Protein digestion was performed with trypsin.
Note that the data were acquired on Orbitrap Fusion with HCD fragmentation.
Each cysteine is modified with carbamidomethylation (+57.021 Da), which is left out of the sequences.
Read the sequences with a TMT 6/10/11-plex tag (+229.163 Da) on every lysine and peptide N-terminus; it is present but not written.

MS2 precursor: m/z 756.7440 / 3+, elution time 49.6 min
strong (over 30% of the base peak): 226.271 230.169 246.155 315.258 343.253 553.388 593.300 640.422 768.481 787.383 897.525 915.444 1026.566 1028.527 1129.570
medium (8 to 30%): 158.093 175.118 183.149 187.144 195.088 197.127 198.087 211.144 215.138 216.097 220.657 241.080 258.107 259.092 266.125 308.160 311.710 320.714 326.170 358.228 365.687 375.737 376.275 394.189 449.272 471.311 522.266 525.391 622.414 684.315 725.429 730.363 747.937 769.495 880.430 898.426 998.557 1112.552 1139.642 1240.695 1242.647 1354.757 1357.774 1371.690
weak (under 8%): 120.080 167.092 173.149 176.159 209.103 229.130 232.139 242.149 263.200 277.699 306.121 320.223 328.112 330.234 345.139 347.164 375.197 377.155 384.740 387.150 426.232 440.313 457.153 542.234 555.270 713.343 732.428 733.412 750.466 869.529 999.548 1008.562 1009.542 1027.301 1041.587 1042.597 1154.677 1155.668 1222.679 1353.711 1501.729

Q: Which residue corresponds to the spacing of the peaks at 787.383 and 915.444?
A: The residue matching the gap of 128.061 is glutamine (Q), residue mass 128.059.

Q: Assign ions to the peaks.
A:
| m/z | ion |
|---|---|
| 175.118 | y1+ +R |
| 246.155 | y2+ +A |
| 375.197 | y3+ +E |
| 522.266 | y4+ +F |
| 593.300 | y5+ +A |
| 730.363 | y6+ +H |
| 365.687 | y6++ |
| 787.383 | y7+ +G |
| 394.189 | y7++ |
| 915.444 | y8+ +Q |
| 1028.527 | y9+ +L |
| 1129.570 | y10+ +T |
| 1242.647 | y11+ +I |
| 1371.690 | y12+ +E |
| 343.253 | b1+ +I |
| 440.313 | b2+ +P |
| 553.388 | b3+ +L |
| 640.422 | b4+ +S |
| 768.481 | b5+ +Q |
| 897.525 | b6+ +E |
| 1026.566 | b7+ +E |
| 1139.642 | b8+ +I |
| 1240.695 | b9+ +T |
| 158.093 | y1-NH3+ |
| 229.130 | y2-NH3+ |
| 713.343 | y6-NH3+ |
| 898.426 | y8-NH3+ |
| 1112.552 | y10-NH3+ |
| 622.414 | b4-H2O+ |
| 750.466 | b5-H2O+ |
| 1008.562 | b7-H2O+ |
| 1009.542 | b7-NH3+ |
| 1222.679 | b9-H2O+ |
| 315.258 | a1+ |
| 525.391 | a3+ |
| 869.529 | a6+ |
| 167.092 | int GH-CO |
| 183.149 | int PL-CO |
| 187.144 | int IT-CO |
| 195.088 | int GH |
| 197.127 | int IT-H2O |
| 198.087 | int SQ-H2O |
| 209.103 | int HA |
| 211.144 | int PL |
| 215.138 | int IT |
| 216.097 | int SQ |
| 241.080 | int EE-H2O |
| 242.149 | int LQ |
| 258.107 | int QE |
| 259.092 | int EE |
| 266.125 | int GHA |
| 345.139 | int SQE |
| 387.150 | int QEE |
| 426.232 | int PLSQ |
| 684.315 | int PLSQEE |
| 120.080 | imm(F) |
| 230.169 | cleaved tag |

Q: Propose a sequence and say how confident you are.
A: IPLSQEEITLQGHAFEAR 0.99

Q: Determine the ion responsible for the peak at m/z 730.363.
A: The ion observed at m/z 730.363 is y6+. It represents the last 6 residues (HAFEAR), charge 1+.

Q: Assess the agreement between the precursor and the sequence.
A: Compared with the calculated m/z (756.7444), the error amounts to -0.5 ppm.